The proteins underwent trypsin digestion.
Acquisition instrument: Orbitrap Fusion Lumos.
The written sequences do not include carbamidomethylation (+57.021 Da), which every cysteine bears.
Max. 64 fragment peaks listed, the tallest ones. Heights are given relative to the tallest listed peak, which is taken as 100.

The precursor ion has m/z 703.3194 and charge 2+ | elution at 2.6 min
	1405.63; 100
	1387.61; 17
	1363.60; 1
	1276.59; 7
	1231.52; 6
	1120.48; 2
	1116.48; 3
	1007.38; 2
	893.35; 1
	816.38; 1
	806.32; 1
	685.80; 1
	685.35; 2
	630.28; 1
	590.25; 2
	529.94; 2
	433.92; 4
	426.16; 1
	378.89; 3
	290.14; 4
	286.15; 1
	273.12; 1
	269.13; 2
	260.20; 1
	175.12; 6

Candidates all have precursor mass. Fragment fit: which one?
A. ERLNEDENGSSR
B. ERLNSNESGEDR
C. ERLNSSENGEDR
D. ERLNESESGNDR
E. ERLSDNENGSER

C, sequence ERLNSSENGEDR. The b and y ion matches total 7 for A, 10 for B, 12 for C, 9 for D and 6 for E.

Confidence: firm, 99%
Explained peaks: 175.12 = y1, 290.14 = y2, 590.25 = y5, 806.32 = y7, 893.35 = y8, 1007.38 = y9, 1120.48 = y10, 1276.59 = y11, 286.15 = b2, 816.38 = b7, 1116.48 = b10, 1231.52 = b11, 273.12 = y2-NH3, 630.28 = y11-NH3 2+, 269.13 = b2-NH3, 1405.63 = p